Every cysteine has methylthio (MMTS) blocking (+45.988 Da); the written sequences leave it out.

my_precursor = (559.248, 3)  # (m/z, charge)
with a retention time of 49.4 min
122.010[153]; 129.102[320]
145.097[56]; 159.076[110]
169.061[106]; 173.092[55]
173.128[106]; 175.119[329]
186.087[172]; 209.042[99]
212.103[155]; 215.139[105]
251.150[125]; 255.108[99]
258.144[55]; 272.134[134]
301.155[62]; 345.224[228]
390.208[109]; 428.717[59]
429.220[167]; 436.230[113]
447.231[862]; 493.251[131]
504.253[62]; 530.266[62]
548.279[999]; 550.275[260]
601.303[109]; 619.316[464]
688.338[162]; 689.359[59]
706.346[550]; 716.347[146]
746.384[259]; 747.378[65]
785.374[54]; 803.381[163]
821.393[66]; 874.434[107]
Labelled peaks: y1 +R = 175.119, y3 +TN = 390.208, y4 +G = 447.231, y5 +T = 548.279, y6 +A = 619.316, y7 +S = 706.346, b2 +GQ = 186.087, b4 +LH = 436.230, b5 +G = 493.251, b6 +G = 550.275, b9 +PSS = 821.393, y2-NH3 = 272.134, y4-H2O = 429.220, y5-H2O = 530.266, y6-H2O = 601.303, y6-H2O(2+) = 301.155, y7-H2O = 688.338, b2-NH3 = 169.061, b8-H2O = 716.347, b9-H2O = 803.381, int. AT-CO = 145.097, int. SA = 159.076, int. AT = 173.092, int. GGP = 212.103, int. LH = 251.150
Best candidate: GQLHGGPSSCSATGTNR
Estimated probability: 99%
Modifications: only the fixed ones
Calculated mass: 1674.7202 Da
Explained intensity: 76%
Protein match: Protease 1 (P15636)
Residues the ladder does not order: G1-Q2, L3-H4, P7-S9, T15-N16

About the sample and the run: Origin (species): Homo sapiens. The proteins were cleaved with trypsin. Spectra from Q Exactive, fragmentation method HCD.